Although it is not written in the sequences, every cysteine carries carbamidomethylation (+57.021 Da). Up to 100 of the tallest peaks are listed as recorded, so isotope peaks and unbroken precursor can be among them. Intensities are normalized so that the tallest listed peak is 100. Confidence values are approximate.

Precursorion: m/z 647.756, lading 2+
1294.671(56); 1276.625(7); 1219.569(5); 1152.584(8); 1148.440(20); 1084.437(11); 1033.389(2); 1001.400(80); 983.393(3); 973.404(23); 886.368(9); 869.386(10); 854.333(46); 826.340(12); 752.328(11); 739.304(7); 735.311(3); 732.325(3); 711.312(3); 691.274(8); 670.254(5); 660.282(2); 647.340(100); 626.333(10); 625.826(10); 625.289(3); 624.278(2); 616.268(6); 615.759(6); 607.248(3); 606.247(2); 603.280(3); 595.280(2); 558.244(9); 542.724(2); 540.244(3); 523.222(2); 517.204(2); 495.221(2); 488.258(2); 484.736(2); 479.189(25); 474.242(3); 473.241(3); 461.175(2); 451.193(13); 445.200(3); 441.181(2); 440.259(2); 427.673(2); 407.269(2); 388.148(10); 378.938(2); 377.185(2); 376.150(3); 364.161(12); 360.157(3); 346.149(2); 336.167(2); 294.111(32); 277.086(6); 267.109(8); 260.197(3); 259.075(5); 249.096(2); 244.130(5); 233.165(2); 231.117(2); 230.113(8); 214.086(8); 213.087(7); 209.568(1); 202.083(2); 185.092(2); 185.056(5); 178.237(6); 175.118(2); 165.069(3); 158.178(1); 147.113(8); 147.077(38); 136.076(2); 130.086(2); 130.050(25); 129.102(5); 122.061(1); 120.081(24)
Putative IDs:
* DPEHPDYFM[+15.9949]Q (confidence 0.99)
PTMs: oxidation on M9
Formula: C57H75N13O20S
Calculated mass: 1293.4972 Da
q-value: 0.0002
Measured neutral mass: 1293.497 Da
Order taken from the database: D1-P2, E3-H4, P5-D6
Fragment annotation:
| m/z | ion |
|---|---|
| 120.081 | immonium F |
| 130.050 | y1-NH3+ |
| 136.076 | immonium Y |
| 147.077 | y1+ |
| 185.092 | a2+ |
| 213.087 | b2+ |
| 230.113 | y2-CH4SO+ |
| 231.117 | y2-CH4SO+ isotope |
| 249.096 | EH-H2O internal |
| 267.109 | EH internal |
| 277.086 | y2-NH3+ |
| 294.111 | y2+ |
| 346.149 | PEH-H2O internal |
| 364.161 | PEH internal |
| 376.150 | PDY internal |
| 377.185 | y3-CH4SO+ |
| 427.673 | b7++ |
| 441.181 | y3+ |
| 451.193 | a4+ |
| 461.175 | b4-H2O+ |
| 479.189 | b4+ |
| 523.222 | PDYF internal |
| 540.244 | y4-CH4SO+ |
| 615.759 | p-CH4SO++ |
| 670.254 | PDYFM[+15.9949] internal |
| 691.274 | b6+ |
| 739.304 | PEHPDY internal |
| 752.328 | y6-CH4SO+ |
| 826.340 | a7+ |
| 854.333 | b7+ |
| 973.404 | a8+ |
| 983.393 | b8-H2O+ |
| 1001.400 | b8+ |
| 1084.437 | b9-CH4SO+ |
| 1148.440 | b9+ |

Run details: The study's record names Spodoptera frugiperda and Trichoplusia ni. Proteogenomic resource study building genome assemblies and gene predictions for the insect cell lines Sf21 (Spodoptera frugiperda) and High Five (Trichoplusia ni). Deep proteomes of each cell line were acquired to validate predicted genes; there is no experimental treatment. Sample conditions: strain: High Five; material: cells; extract: tryptic peptides, high pH reversed-phase prefractionated; method: MaxQuant Andromeda peak list, HCD FTMS. Proteolytic enzyme: trypsin. The software merged each recognised isotope cluster into one peak at charge 1.